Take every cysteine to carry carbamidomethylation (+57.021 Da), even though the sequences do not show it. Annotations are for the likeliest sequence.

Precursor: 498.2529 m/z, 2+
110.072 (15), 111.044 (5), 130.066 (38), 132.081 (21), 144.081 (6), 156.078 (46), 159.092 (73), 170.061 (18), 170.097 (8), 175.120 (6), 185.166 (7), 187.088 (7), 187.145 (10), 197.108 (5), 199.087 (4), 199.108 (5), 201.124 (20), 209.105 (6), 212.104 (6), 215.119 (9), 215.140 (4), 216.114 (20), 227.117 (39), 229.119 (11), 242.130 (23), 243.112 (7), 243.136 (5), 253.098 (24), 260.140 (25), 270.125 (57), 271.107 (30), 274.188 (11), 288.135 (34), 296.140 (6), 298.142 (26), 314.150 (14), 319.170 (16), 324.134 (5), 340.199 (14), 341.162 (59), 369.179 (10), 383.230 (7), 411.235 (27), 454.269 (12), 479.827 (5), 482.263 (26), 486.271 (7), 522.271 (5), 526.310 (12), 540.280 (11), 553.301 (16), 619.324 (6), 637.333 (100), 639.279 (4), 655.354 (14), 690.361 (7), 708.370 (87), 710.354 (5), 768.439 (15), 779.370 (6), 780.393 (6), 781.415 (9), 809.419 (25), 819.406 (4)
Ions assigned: y1 = 156.078, y2 = 227.117, y3 = 340.199, y4 = 411.235, y5 = 540.280, y6 = 637.333, y6(2+) = 319.170, y7 = 708.370, y8 = 809.419, b2 = 288.135, y2-H2O = 209.105, y5-H2O = 522.271, y6-H2O = 619.324, y7-H2O = 690.361, b2-H2O = 270.125, b3-H2O = 341.162, a2 = 260.140, int(APE) = 298.142, int(APEA) = 369.179, int(PEAIA) = 482.263, H immonium = 110.072, W immonium = 159.092
Call: WTAPEAIAH 99%
Mods: none | Elemental formula: C46H66N12O13 | Calculated mass: 994.4872 Da | Share of listed intensity explained: 61% | Cleavages seen: 8 of 8 | Taxon: Homo sapiens | Order taken from the database: none

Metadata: Material from Homo sapiens was analysed. Fragmentation technique: HCD.